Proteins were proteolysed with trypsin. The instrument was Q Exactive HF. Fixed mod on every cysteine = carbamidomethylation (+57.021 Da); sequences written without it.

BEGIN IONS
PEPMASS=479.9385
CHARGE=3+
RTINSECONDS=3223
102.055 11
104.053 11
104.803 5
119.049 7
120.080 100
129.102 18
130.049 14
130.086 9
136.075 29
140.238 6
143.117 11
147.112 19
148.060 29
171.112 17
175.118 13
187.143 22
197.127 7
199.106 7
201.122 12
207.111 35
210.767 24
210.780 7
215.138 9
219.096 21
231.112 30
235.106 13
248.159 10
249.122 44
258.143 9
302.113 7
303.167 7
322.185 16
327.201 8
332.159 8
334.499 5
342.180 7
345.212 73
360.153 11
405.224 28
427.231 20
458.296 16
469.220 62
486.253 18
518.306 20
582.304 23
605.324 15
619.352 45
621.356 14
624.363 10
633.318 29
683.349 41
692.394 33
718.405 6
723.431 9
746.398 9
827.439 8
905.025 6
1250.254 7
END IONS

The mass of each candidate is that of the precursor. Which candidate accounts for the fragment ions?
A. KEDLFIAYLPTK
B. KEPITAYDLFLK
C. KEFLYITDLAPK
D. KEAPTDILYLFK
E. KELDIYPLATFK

KEDLFIAYLPTK, choice A.

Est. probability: 99%
Peaks accounted for: 147.112 y1 +K | 248.159 y2 +T | 345.212 y3 +P | 458.296 y4 +L | 621.356 y5 +Y | 692.394 y6 +A | 258.143 b2 +KE | 486.253 b4 +DL | 633.318 b5 +F | 746.398 b6 +I | 129.102 y1-H2O | 130.086 y1-NH3 | 327.201 y3-H2O | 605.324 a5 | 718.405 a6 | 102.055 imm E | 120.080 imm F | 136.075 imm Y